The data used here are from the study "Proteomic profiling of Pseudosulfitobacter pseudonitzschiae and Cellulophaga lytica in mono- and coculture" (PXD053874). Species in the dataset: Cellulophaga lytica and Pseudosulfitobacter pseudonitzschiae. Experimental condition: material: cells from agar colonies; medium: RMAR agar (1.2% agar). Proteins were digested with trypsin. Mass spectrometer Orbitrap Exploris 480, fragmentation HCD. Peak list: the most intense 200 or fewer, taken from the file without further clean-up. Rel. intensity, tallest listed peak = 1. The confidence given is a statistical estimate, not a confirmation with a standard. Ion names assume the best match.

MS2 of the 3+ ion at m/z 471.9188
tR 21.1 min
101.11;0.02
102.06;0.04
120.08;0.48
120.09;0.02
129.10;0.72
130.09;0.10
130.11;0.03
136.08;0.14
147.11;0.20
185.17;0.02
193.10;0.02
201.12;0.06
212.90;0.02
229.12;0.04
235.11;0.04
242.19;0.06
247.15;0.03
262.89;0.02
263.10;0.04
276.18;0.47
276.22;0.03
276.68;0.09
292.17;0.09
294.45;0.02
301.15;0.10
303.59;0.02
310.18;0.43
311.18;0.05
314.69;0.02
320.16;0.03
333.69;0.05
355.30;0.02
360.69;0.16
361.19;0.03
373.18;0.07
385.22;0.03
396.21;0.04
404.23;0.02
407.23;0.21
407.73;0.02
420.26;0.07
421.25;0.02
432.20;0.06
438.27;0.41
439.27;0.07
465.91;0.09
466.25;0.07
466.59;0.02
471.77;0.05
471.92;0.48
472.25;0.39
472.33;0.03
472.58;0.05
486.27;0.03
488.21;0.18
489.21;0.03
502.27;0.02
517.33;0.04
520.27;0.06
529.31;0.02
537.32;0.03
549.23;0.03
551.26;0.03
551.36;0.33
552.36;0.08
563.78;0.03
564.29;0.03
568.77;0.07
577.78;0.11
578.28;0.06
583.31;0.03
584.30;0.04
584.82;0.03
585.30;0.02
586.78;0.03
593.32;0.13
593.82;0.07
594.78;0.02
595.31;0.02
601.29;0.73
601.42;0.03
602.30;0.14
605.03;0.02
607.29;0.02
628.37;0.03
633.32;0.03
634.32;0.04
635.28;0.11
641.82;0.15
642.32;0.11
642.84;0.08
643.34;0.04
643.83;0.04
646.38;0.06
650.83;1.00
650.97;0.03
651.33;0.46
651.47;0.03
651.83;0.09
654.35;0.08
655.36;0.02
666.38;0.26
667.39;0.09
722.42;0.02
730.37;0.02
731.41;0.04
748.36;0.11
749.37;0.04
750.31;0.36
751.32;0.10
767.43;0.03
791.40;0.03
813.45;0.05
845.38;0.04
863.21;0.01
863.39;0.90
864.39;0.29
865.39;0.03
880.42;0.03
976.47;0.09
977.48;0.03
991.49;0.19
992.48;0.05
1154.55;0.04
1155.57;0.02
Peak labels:
ion	m/z
y1 +K	147.11
y2 +Y	310.18
y3 +K	438.27
y4 +I	551.36
y4++	276.18
y5 +D	666.38
y5++	333.69
y6 +F	813.45
y6++	407.23
y9++ +RTD	593.32
y10++ +D	650.83
b2 +ID	229.12
b3 +R	385.22
b4 +T	486.27
b5 +D	601.29
b5++	301.15
b6 +F	748.36
b7 +D	863.39
b7++	432.20
b8 +I	976.47
b10++ +KY	634.32
y1-H2O	129.10
y1-NH3	130.09
y2-H2O	292.17
y3-H2O	420.26
y3-NH3	421.25
y10-H2O++	641.82
b7-H2O	845.38
a2	201.12
prec-H2O+++	465.91
prec+++	471.92
int. DF-CO	235.11
int. IK	242.19
int. DF	263.10
int. DRT	373.18
int. DRTD	488.21
imm(K)	101.11
imm(F)	120.08
imm(Y)	136.08
y1-H2O isotope	130.11
y4++ isotope	276.68
y2 isotope	311.18
y6++ isotope	407.73
y3 isotope	439.27
prec-H2O+++ isotope	466.25
prec-H2O+++ 2nd isotope	466.59
prec+++ isotope	472.25
prec+++ 2nd isotope	472.58
int. DRTD isotope	489.21
y4 isotope	552.36
y9++ isotope	593.82
b5 isotope	602.30
y10-H2O++ isotope	642.32
y10++ isotope	651.33
y10++ 2nd isotope	651.83
y5 isotope	667.39
b6 isotope	749.37
b7 isotope	864.39
b7 2nd isotope	865.39
b8 isotope	977.48
Sequence: IDRTDFDIKYK 0.99
Modifications: none
Monoisotopic mass: 1412.7300 Da
Precursor error: +3.2 ppm
Explained intensity: 79%
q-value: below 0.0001
Protein match: YceI family protein (Celly_0543, F0RA49)
Residues: 151-161
Protein's organism: Cellulophaga lytica
Likely also present: KPVEEALEELKK (3+, m/z 471.61): y4 517.33, b5 583.31, y5 646.38, b6 654.35, b7 767.43